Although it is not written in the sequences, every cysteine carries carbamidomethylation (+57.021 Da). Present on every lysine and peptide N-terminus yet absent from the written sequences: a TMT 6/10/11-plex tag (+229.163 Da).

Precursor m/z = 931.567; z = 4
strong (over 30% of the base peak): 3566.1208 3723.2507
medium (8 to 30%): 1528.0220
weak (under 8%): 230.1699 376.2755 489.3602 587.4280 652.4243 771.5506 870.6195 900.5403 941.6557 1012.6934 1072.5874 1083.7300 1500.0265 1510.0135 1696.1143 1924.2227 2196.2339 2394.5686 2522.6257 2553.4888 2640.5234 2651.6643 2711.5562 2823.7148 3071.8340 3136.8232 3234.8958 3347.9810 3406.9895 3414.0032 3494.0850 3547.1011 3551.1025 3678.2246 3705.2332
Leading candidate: KIAVAAASKPAVEIKQEGDTFYIK - 0.99
Modified residues: only the fixed ones; Molecular formula: C158[13C]20H293N34[15N]5O45; Calculated monoisotopic mass: 3722.2360 Da; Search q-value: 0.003; Protein: Cellular retinoic acid-binding protein 2 (CRABP2, P29373); Location: 31-54; Species: Homo sapiens; Measured neutral mass: 3722.239 Da
Annotation: 230.1699 [whole tag], 376.2755 [y1], 489.3602 [y2], 587.4280 [b1], 652.4243 [y3], 771.5506 [b3], 870.6195 [b4], 900.5403 [y5], 941.6557 [b5], 1012.6934 [b6], 1072.5874 [y7], 1083.7300 [b7], 1500.0265 [a9], 1510.0135 [b9-H2O], 1528.0220 [b9], 1696.1143 [b11], 1924.2227 [b13], 2196.2339 [y15], 2394.5686 [b15], 2522.6257 [b16], 2553.4888 [y16], 2640.5234 [y17], 2651.6643 [b17], 2711.5562 [y18], 2823.7148 [b19], 3071.8340 [b21], 3136.8232 [y23], 3234.8958 [b22], 3347.9810 [b23], 3723.2507 [precursor]

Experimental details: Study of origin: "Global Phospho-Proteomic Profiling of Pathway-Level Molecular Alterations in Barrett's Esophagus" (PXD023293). Source organism: Homo sapiens. Recorded for this sample: material: esophageal biopsy; multiplexed: Barrett's esophagus, paired adjacent normal and non-Barrett's control biopsies. Cleaved with trypsin. These spectra were measured on Q Exactive HF-X. The software merged each recognised isotope cluster into one peak at charge 1.